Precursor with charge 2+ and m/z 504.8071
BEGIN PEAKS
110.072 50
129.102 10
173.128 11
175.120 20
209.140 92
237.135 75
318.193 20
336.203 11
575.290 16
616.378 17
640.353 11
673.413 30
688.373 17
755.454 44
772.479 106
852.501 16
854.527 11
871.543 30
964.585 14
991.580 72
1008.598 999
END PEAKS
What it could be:
  HVVAIGRTR (99%)
Mods: none
Formula: C43H77N17O11
Monoisotopic mass: 1007.5988 Da
Precursor error: +0.8 ppm
Share of listed intensity explained: 29%
Bonds covered: 4 of 8
Source protein: Serine protease FAM111B (FAM111B, Q6SJ93)
Position in protein: 187-195
Stretches of unproven order: A4-T8
Ions assigned:
- 110.072: Imm-H
- 175.120: y1
- 209.140: a2
- 237.135: b2
- 318.193: b3-H2O
- 336.203: b3
- 673.413: y6
- 755.454: y7-NH3
- 772.479: y7
- 854.527: y8-NH3
- 871.543: y8

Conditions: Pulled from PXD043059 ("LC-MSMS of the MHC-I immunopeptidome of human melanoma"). The sample was taken from Homo sapiens. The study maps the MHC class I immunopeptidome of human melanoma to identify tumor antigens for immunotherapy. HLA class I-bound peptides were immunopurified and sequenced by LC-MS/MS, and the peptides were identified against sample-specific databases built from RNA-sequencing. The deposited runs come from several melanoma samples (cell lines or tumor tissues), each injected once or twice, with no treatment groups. Conditions of this sample: extract: MHC class I immunoprecipitated peptides. There was no protease digestion in this experiment. Instrument used: orbitrap.